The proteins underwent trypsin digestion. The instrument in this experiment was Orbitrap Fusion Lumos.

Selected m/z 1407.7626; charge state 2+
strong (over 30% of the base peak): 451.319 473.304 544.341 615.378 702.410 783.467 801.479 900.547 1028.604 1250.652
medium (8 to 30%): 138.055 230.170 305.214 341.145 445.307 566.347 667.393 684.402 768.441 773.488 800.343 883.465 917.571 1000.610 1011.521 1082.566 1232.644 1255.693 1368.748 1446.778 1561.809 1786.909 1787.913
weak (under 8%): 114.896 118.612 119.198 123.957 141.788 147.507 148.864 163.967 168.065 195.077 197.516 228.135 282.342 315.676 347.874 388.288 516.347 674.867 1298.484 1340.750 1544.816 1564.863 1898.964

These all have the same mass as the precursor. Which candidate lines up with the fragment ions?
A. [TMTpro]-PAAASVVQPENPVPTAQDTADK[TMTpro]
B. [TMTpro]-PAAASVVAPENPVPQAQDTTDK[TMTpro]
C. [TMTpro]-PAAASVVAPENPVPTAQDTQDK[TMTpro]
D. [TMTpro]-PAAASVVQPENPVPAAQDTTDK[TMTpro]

Select D ([TMTpro]-PAAASVVQPENPVPAAQDTTDK[TMTpro]). Matched b and y ions by option: 14 for A, 13 for B, 8 for C and 19 for D.

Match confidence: 99%
Identified fragments: 1250.652 -> y9, 900.547 -> b7, 1028.604 -> b8, 702.410 -> b5, 801.479 -> b6, 615.378 -> b4, 451.319 -> y1, 544.341 -> b3, 783.467 -> b6-H2O, 473.304 -> b2, 768.441 -> y4, 1446.778 -> y11, 883.465 -> y5, 305.214 -> tag ion, 1082.566 -> y7, 684.402 -> b5-H2O, 566.347 -> y2, 773.488 -> a6, 1786.909 -> y14, 445.307 -> a2, 667.393 -> y3, 1368.748 -> b11, 1232.644 -> y9-H2O, 1011.521 -> y6, 341.145 -> internal PEN, 1000.610 -> a8, 1564.863 -> b13, 516.347 -> a3, 1340.750 -> a11, 228.135 -> internal VQ